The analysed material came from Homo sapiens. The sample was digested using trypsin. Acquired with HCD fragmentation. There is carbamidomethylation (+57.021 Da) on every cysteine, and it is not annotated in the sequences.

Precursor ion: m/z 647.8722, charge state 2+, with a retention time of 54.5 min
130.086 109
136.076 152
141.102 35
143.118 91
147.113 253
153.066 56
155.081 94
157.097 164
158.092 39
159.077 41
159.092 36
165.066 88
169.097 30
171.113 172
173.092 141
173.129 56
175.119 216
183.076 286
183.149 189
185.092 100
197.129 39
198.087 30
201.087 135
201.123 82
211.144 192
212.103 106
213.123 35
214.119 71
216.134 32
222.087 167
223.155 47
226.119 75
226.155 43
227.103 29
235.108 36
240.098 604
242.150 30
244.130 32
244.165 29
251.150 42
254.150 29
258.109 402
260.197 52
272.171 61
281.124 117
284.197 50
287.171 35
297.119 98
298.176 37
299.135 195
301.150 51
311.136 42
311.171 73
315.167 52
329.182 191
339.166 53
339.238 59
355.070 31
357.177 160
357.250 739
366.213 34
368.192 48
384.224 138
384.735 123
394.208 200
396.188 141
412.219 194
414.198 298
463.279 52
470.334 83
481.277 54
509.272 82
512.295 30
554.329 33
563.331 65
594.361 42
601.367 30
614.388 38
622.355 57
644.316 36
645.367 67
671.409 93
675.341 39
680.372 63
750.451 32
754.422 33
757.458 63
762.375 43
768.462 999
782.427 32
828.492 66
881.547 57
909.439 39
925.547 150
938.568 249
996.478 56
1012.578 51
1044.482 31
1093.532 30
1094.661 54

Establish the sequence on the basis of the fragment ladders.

The neutral mass calculated from the precursor m/z 647.8722 and charge 2+ is 1293.730 Da.

y ladder, read from the C-terminal end, beginning with water plus a proton (19.018):
y1 147.113: +128.095 = K
y2 260.197: +113.084 = L/I
y3 357.250: +97.053 = P
y4 470.334: +113.084 = L/I
y6 614.388: +144.054 = possibly G + S (order not shown)
y7 671.409: +57.021 = G
y8 768.462: +97.053 = P
y9 881.547: +113.085 = L/I
y10 938.568: +57.021 = G
y 1094.661: +156.093 = possibly R, or G + V (order not shown)
From the last y ion up to MH+: 200.08 = possibly A + E (order not shown)

With a proton (1.007) as the starting point, the b ladder from the N-terminus reads:
b2 201.087: +200.080 = possibly A + E (order not shown)
b3 258.109: +57.022 = G
b4 357.177: +99.068 = V
b5 414.198: +57.021 = G

Sequence with mass gaps: {200.080}GVGLPG{144.054}LPLK. I and L are not distinguished.

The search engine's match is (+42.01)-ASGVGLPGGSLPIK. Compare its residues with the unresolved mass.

(+42.01)-AS accounts for the 200.080 gap (calc. 200.080).
GS accounts for the 144.054 gap (calc. 144.053).
Its calculated mass is 1293.729 Da, and the precursor gives 1293.730.

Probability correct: 0.99
Peak assignments: y1-NH3 at 130.086, int(GL-CO) at 143.118, y1 at 147.113, int(PG) at 155.081, int(GV) at 157.097, int(GL) at 171.113, a2 at 173.092, int(SL-CO) at 173.129, b2-H2O at 183.076, int(LP-CO) at 183.149, b2 at 201.087, int(SL) at 201.123, int(LP) at 211.144, int(PGG) at 212.103, int(GVG) at 214.119, int(SGV-H2O) at 226.119, b3-H2O at 240.098, int(SGV) at 244.130, b3 at 258.109, y2 at 260.197, int(SLP) at 298.176, int(PGGS) at 299.135, int(SGVG) at 301.150, int(GGSL) at 315.167, a4 at 329.182, b4-H2O at 339.166, y3-H2O at 339.238, b4 at 357.177, y3 at 357.250, y8++ at 384.735, b5-H2O at 396.188, int(PGGSL) at 412.219, b5 at 414.198, y4 at 470.334, b6-H2O at 509.272, y6 at 614.388, y7 at 671.409, y8-H2O at 750.451, y8 at 768.462, y9 at 881.547, y10 at 938.568, y12 at 1094.661